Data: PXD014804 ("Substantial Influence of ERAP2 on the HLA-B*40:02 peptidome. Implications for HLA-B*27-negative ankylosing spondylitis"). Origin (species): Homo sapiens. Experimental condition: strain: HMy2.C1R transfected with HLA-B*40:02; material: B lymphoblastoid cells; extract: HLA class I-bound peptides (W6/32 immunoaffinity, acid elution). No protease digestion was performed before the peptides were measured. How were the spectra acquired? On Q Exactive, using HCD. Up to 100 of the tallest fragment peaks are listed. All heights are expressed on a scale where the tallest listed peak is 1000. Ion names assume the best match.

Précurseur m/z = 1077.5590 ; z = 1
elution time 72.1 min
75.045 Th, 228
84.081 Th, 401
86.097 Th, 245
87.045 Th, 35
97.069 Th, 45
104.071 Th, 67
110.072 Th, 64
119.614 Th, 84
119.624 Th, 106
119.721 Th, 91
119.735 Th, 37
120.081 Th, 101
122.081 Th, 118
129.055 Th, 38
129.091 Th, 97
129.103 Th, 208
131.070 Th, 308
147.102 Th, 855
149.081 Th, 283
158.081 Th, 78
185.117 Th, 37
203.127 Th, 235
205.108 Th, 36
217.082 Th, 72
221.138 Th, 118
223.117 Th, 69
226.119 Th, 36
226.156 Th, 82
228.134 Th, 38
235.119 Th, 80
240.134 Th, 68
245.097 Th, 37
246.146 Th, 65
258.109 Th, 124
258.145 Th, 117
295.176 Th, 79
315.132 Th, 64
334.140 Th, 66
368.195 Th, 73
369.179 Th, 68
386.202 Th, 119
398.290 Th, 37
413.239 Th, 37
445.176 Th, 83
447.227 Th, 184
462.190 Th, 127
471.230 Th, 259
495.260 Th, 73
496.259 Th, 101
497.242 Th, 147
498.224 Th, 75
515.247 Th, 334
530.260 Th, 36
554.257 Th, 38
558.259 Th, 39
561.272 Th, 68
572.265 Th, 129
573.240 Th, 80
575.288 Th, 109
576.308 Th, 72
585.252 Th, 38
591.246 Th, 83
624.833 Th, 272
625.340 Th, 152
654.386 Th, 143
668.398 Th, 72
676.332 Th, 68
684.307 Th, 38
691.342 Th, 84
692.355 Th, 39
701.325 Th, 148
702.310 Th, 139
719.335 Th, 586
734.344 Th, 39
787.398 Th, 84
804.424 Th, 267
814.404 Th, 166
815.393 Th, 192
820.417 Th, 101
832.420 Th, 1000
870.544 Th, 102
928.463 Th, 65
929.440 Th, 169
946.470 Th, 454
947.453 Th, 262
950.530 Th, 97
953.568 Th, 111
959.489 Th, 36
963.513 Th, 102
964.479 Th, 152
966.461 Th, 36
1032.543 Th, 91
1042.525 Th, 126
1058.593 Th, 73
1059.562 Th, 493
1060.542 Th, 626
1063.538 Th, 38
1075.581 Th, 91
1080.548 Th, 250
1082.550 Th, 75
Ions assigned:
246.146	y2
692.355	y6
820.417	y7
258.145	b2
386.202	b3
515.247	b4
572.265	b5
719.335	b6
832.420	b7
946.470	b8
228.134	y2-H2O
497.242	b4-H2O
498.224	b4-NH3
554.257	b5-H2O
701.325	b6-H2O
702.310	b6-NH3
814.404	b7-H2O
815.393	b7-NH3
928.463	b8-H2O
929.440	b8-NH3
691.342	a6
804.424	a7
1059.562	prec-H2O
1060.542	prec-NH3
315.132	int. QEG
334.140	int. EGF
447.227	int. EGFI
84.081	imm K-NH3
86.097	imm L/I
120.081	imm F
Top hit: KEQEGFINL
Estimated confidence: firm
Modifications: none
Chemical formula: C48H76N12O16
Theoretical neutral mass: 1076.5502 Da
Precursor mass error: +1.4 ppm
Matched intensity: 46%
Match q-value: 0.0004
Source protein: F-box only protein 8 (FBXO8, Q9NRD0)
Neutral mass: 1076.552 Da
Residues the ladder does not order: K1-E2